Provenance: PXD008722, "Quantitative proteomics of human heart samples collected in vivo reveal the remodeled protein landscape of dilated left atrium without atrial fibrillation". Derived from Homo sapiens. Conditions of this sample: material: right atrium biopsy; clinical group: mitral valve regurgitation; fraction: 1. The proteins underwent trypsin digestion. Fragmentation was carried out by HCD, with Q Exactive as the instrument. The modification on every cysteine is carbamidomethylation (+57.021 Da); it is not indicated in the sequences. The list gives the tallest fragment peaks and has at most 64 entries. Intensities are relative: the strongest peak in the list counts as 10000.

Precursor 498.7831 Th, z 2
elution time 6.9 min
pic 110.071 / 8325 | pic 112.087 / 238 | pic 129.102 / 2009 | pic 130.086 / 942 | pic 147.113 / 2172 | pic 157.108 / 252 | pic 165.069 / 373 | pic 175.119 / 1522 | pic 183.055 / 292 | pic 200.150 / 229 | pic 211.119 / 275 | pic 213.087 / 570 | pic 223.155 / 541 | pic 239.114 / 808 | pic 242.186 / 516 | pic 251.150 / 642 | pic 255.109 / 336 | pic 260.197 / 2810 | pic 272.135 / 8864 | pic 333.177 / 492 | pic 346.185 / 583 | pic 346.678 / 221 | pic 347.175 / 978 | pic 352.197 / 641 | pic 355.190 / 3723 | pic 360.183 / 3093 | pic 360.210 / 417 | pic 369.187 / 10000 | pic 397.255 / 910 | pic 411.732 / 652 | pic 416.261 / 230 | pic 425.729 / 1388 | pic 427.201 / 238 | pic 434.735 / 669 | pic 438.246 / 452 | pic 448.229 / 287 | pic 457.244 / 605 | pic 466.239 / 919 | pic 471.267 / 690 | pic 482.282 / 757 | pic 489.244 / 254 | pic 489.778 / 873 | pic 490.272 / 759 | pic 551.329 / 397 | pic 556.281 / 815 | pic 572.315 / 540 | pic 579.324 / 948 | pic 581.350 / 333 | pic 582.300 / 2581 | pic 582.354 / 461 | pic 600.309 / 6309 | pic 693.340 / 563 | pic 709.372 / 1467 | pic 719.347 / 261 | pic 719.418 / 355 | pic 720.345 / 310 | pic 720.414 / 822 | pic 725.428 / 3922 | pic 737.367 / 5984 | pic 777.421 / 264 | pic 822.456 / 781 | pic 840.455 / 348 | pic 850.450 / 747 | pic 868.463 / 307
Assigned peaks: H immonium = 110.071 | R-NH3 immonium = 112.087 | y1-H2O+ = 129.102 | y1-NH3+ = 130.086 | y1+ = 147.113 | int. TH-CO = 211.119 | int. HI-CO = 223.155 | int. TH = 239.114 | y2-H2O+ = 242.186 | int. HI = 251.150 | b2-NH3+ = 255.109 | y2+ = 260.197 | b2+ = 272.135 | int. THI = 352.197 | b7-H2O++ = 360.183 | b7++ = 369.187 | y3+ = 397.255 | b8++ = 425.729 | parent-H2O++ = 489.778 | parent-NH3++ = 490.272 | a6+ = 572.315 | b6-H2O+ = 582.300 | b6+ = 600.309 | a7+ = 709.372 | b7-NH3+ = 720.345 | y7+ = 725.428 | b7+ = 737.367 | a8+ = 822.456 | y8+ = 840.455 | b8+ = 850.450
Candidate peptides: {"RN[Deamidated]GAVTHIK": "98%"}
Modifications: deamidation on N2 | Chemical formula: C42H73N15O13 | Theoretical neutral mass: 995.5512 Da | Share of listed intensity explained: 77% | Cleavages seen: 5 of 8 | Protein match: Tyrosine-protein phosphatase non-receptor type 11 (PTPN11, Q06124) | Organism: Homo sapiens